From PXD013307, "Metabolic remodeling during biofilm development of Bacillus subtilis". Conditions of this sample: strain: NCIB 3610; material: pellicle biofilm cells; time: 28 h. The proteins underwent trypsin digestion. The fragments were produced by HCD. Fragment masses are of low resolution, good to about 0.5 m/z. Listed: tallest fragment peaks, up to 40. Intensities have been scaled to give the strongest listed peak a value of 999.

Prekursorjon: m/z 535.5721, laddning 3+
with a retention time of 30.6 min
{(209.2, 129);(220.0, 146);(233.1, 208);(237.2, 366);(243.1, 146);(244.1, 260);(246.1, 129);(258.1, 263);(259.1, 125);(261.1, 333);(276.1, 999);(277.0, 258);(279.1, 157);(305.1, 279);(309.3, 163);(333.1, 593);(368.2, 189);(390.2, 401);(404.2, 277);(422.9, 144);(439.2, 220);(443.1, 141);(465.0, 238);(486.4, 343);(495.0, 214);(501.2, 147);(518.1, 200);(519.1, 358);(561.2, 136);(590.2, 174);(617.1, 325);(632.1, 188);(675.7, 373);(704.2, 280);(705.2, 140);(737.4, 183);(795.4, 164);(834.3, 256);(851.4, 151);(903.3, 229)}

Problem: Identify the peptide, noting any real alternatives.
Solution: MNELEHFSPEDTR
Posterior probability: 0.99
Lower-ranked matches: -

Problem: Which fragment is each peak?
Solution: b2 = 246.1, y2-H2O = 258.1, y2 = 276.1, y5++ or b5++ = 309.3, y8++ or b8++ = 495.0, y5 or b5 = 617.1, y6 = 704.2, y6 isotope = 705.2, y12++ = 737.4, y7 = 851.4

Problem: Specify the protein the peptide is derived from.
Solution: Uncharacterized protein YmaG (ymaG, O31793), residues 1 to 13.

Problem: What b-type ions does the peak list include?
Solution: b2.

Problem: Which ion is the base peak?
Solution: Peak m/z 276.1 -> y2: the last 2 residues (TR), charge 1+.